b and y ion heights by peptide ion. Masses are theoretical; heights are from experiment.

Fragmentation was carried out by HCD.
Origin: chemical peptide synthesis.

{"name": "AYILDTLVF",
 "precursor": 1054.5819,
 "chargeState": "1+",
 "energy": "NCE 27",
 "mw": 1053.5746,
 "mz": [235.108,348.192,461.276,576.303,677.350,790.435,889.503],
 "intensity": [450,979,360,250,999,380,400],
 "ann": ["b2","b3","b4","b5","b6","b7","b8"]}

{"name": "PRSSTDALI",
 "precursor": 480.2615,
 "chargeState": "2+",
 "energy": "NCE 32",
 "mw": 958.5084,
 "mz": [132.102,245.186,254.161,322.654,358.172,414.714,428.225,529.273,644.300,715.337,828.421],
 "intensity": [330,70,20,50,50,10,10,20,709,999,460],
 "ann": ["y1","y2","b2","b6++","b7++","b8++","b4","b5","b6","b7","b8"]}

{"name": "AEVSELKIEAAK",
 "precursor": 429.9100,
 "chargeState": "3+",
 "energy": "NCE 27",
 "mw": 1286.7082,
 "mz": [147.113,201.087,218.150,289.187,300.155,330.208,386.750,418.230,451.271,494.787,531.314,544.322,608.843,659.409,772.493,870.493,901.535,988.567],
 "intensity": [100,410,40,70,20,20,110,80,60,699,150,999,250,140,120,20,70,110],
 "ann": ["y1","b2","y2","y3","b3","y6++","y7++","y4","y8++","y9++","y5","y10++","y11++","y6","y7","b8","y8","y9"]}

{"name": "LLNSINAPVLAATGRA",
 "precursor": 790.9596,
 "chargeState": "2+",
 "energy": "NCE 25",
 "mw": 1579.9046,
 "mz": [227.175,341.218,428.250,475.262,541.334,546.299,577.338,655.377,659.383,677.875,726.414,734.418,746.436,855.505,922.536,926.542,1035.620,1040.585,1106.657,1153.669,1240.701,1354.744],
 "intensity": [150,140,240,190,90,200,20,70,140,110,190,40,70,999,20,290,30,939,30,130,120,90],
 "ann": ["b2","b3","b4","y5","b5","y6","y12++","b6","y7","y14++","b7","y15++","b15++","y9","b9","y10","b10","y11","b11","y12","y13","y14"]}

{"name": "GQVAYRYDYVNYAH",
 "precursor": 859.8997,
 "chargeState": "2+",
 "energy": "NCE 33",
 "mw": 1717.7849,
 "mz": [156.077,186.087,227.114,285.156,356.193,390.177,504.220,558.759,603.289,608.293,665.315,675.357,746.846,766.352,838.421,953.448,1116.511,1215.579,1329.622,1434.644,1492.686,1563.723],
 "intensity": [999,140,270,50,20,70,50,20,10,10,10,30,10,20,10,170,90,70,160,10,70,140],
 "ann": ["y1","b2","y2","b3","b4","y3","y4","b9++","y5","b10++","b11++","b6","b12++","y6","b7","b8","b9","b10","b11","y11","b12","b13"]}

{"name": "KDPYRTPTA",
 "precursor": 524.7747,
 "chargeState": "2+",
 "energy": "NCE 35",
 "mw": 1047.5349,
 "mz": [191.103,244.129,288.155,389.203,403.214,429.727,480.251,545.304,660.346,708.367,761.394,805.420,920.447],
 "intensity": [20,260,40,10,300,10,40,30,10,70,40,999,180],
 "ann": ["y2","b2","y3","y4","y7++","b7++","b8++","y5","b5","y6","b6","y7","y8"]}

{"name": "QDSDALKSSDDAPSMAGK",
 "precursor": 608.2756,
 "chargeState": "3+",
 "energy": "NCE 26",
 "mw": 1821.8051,
 "mz": [147.113,204.134,244.093,275.171,295.652,331.171,406.212,493.244,533.229,590.297,597.277,653.819,661.334,689.338,746.851,776.361,790.367,847.880,891.388,978.420,1065.452],
 "intensity": [53,53,105,53,500,53,53,105,158,999,263,184,158,184,131,184,447,237,105,79,158],
 "ann": ["y1","y2","b2","y3","y6++","y7++","y4","y5","y11++","y6","y12++","y13++","y7","y14++","y15++","y8","y16++","y17++","y9","y10","y11"]}

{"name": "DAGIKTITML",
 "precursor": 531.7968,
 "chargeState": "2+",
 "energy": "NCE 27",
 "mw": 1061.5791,
 "mz": [132.102,187.071,244.093,263.142,357.177,364.190,400.729,477.274,586.320,699.404,706.417,800.451,819.501,876.522,931.492],
 "intensity": [999,190,160,440,90,50,70,30,60,130,230,709,90,180,440],
 "ann": ["y1","b2","b3","y2","b4","y3","b8++","y4","b6","b7","y6","b8","y7","y8","b9"]}

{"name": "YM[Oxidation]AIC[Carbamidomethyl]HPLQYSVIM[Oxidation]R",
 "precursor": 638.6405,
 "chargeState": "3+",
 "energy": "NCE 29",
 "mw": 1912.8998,
 "mz": [175.119,311.106,311.173,322.154,382.143,396.662,435.238,445.188,456.734,495.227,501.730,561.802,565.760,621.339,630.332,710.347,766.889,784.402,792.317,802.408,875.925,912.461,1002.454,1025.545,1122.598,1130.512,1259.656],
 "intensity": [60,400,10,30,190,40,100,20,20,40,30,200,60,270,160,220,220,280,70,999,170,210,20,50,370,20,30],
 "ann": ["y1","b2","y5++","y2","b3","b6++","y3","b7++","y7++","b4","b8++","y9++","b9++","y5","y10++","y11++","y12++","y6","b6","y13++","y14++","y7","b8","y8","y9","b9","y10"]}

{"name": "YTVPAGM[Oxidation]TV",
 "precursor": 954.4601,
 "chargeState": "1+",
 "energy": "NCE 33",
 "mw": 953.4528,
 "mz": [219.134,265.118,364.187,366.169,423.191,461.239,494.228,591.281,690.349],
 "intensity": [90,50,20,70,40,20,40,999,90],
 "ann": ["y2","b2","b3","y3","y4","b4","y5","y6","y7"]}

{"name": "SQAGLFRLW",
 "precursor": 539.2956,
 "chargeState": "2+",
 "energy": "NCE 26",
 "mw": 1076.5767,
 "mz": [205.097,216.098,287.135,318.181,344.156,431.750,457.241,474.282,495.780,621.351,734.435,760.410,791.456,862.493,873.494],
 "intensity": [70,739,210,50,40,10,50,90,30,310,80,50,490,999,70],
 "ann": ["y1","b2","b3","y2","b4","y7++","b5","y3","y8++","y4","y5","b7","y6","y7","b8"]}

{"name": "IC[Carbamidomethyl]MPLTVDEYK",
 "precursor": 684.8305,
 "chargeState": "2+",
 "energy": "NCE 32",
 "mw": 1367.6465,
 "mz": [147.113,274.122,310.176,405.162,439.219,482.753,502.215,548.273,554.246,653.314,754.362,867.446,964.499,1095.539,1255.570],
 "intensity": [40,919,80,50,60,100,10,30,150,90,200,100,999,350,60],
 "ann": ["y1","b2","y2","b3","y3","y8++","b4","y9++","y4","y5","y6","y7","y8","y9","y10"]}

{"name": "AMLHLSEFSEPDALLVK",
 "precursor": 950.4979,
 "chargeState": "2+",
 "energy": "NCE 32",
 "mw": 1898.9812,
 "mz": [147.113,203.085,246.181,316.169,359.265,453.228,472.349,543.386,566.312,573.268,653.344,679.308,714.827,755.466,771.369,782.387,792.917,849.459,877.445,884.509,929.455,971.541,1016.487,1118.609,1145.530,1247.652,1334.684,1357.609,1428.646,1447.768,1541.730,1584.827,1654.815],
 "intensity": [440,270,430,50,280,999,150,360,619,40,200,90,160,609,50,220,250,50,50,100,290,190,160,190,470,170,659,80,180,290,150,40,50],
 "ann": ["y1","b2","y2","b3","y3","b4","y4","y5","b5","b10++","b6","b12++","b13++","y7","b14++","b7","y14++","y15++","b16++","y8","b8","y9","b9","y10","b10","y11","y12","b12","b13","y13","b14","y14","b15"]}

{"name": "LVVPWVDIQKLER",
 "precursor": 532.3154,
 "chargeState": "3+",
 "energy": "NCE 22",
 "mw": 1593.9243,
 "mz": [213.160,312.228,593.833,642.359,691.893,741.427],
 "intensity": [310,110,30,999,470,30],
 "ann": ["b2","b3","y9++","y10++","y11++","y12++"]}